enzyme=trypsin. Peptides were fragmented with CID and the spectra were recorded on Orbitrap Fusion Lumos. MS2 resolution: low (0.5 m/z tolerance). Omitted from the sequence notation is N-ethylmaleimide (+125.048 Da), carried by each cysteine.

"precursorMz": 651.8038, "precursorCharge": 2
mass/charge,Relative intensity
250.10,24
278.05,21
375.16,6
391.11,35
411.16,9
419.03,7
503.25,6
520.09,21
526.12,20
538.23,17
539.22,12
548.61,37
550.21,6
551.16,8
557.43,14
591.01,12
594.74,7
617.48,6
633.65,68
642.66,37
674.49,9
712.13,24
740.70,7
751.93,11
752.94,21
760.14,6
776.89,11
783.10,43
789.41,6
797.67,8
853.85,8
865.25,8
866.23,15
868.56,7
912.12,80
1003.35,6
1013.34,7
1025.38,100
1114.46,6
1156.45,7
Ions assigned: 411.16 [y3 +TYK], 526.12 [y4 +D], 712.13 [y5 +W], 783.10 [y6 +A], 912.12 [y7 +E], 1025.38 [y8 +L], 594.74 [y9^2 +Y], 278.05 [b2 +NY], 391.11 [b3 +L], 520.09 [b4 +E], 591.01 [b5 +A], 1156.45 [b9], 503.25 [b4-17], 760.14 [b6-17], 250.10 [a2], 642.66 [p-18^2]
Sequence: NYLEAWDTYK
Certainty: 99%
Modifications: none | Calculated monoisotopic mass: 1301.5928 Da | Precursor mass error: +0.2 ppm | Share of listed intensity explained: 59% | Bonds covered: 8 of 9 | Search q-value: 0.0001